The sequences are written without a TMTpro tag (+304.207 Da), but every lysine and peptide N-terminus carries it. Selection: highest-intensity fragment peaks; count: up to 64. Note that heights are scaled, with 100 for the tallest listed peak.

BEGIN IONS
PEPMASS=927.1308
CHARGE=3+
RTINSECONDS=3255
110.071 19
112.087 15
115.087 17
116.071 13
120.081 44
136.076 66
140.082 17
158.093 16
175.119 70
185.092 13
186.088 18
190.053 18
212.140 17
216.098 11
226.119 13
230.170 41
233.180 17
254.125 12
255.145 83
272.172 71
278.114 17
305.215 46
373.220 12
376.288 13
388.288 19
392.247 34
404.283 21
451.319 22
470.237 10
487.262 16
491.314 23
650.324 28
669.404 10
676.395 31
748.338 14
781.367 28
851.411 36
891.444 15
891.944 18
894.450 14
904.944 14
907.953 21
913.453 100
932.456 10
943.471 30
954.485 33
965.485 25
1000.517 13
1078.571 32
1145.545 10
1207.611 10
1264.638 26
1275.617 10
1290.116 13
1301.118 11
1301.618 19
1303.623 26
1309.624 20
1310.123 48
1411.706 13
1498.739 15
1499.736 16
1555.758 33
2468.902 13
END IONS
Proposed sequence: SVGQYDNRGSFGELALMYNTPR
Probability correct: 99%
Chemical formula: C115[13C]7H188N32[15N]2O38S | Mass error: -0.5 ppm | Bond coverage: 18 of 21 | From protein: cAMP-dependent protein kinase type II-alpha regulatory subunit (PRKAR2A, P13861) | Location: 196-217 | Species: Homo sapiens | Observed mass: 2778.371 Da
Peak assignments:
* 175.119 = y1+ +R
* 272.172 = y2+ +P
* 373.220 = y3+ +T
* 487.262 = y4+ +N
* 650.324 = y5+ +Y
* 781.367 = y6+ +M
* 894.450 = y7+ +L
* 965.485 = y8+ +A
* 1078.571 = y9+ +L
* 1207.611 = y10+ +E
* 1264.638 = y11+ +G
* 1411.706 = y12+ +F
* 1498.739 = y13+ +S
* 1555.758 = y14+ +G
* 913.453 = y16++ +NR
* 392.247 = b1+ +S
* 491.314 = b2+ +V
* 676.395 = b4+ +GQ
* 954.485 = b6+ +YD
* 851.411 = b13++
* 907.953 = b14++ +L
* 943.471 = b15++ +A
* 158.093 = y1-NH3+
* 255.145 = y2-NH3+
* 470.237 = y4-NH3+
* 904.944 = y16-NH3++
* 186.088 = internal GQ
* 216.098 = internal NT
* 278.114 = internal YN
* 112.087 = immonium R-NH3
* 120.081 = immonium F
* 136.076 = immonium Y
* 305.215 = intact tag
* 1499.736 = y13+ 13C

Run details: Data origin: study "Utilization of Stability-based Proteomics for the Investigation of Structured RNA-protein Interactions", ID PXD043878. The sample originates from Homo sapiens. LNCaP nuclear lysates treated with RNA ligands; SPROX, TPP or triple helix pulldown; iFASP digestion, TMT 16-plex labelling, offline C18 cleanup; LC-MS/MS on Orbitrap Exploris 480. Sample conditions: strain: LNCaP; material: nuclear lysate. Enzyme: trypsin. The peptide ions were fragmented by HCD; the mass spectrometer was Orbitrap Exploris 480.